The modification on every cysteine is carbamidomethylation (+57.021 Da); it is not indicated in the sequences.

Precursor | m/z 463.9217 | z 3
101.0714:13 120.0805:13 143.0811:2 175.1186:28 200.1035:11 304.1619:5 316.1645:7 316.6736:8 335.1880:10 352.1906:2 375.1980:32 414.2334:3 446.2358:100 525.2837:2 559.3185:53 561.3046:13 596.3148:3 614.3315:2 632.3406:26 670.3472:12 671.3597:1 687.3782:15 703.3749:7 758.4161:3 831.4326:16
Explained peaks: imm. Q = 101.0714; imm. F = 120.0805; AA internal = 143.0811; y1 = 175.1186; AQ internal = 200.1035; y2 = 304.1619; PFA internal = 316.1645; b6^2+ = 316.6736; y6-H2O^2+ = 335.1880; b7^2+ = 352.1906; y3 = 375.1980; b4 = 414.2334; y4 = 446.2358; y5 = 559.3185; b5 = 561.3046; b6-H2O = 614.3315; b6 = 632.3406; y6-NH3 = 670.3472; y6 = 687.3782; b7 = 703.3749; y7 = 758.4161; b8 = 831.4326
Possible sequences:
* KSTPFAAQIAAER	99%
PTMs: none
Intensity explained: 98%
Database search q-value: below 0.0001
From protein: Small ribosomal subunit protein uS11 (rpsK, P59374)
Neutral mass: 1388.743 Da
Order not fixed by the main ion series: K1-P4

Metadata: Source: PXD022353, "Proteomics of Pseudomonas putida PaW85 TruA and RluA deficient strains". The biological material was derived from Pseudomonas putida KT2440. Sample details: strain: PaW85 (KT2440 isogenic); material: whole cells; genotype: wild type; medium: M9 glucose + casamino acids; time: mid-log phase. The peptides result from digestion with trypsin. Tandem mass spectra were obtained on LTQ Orbitrap XL.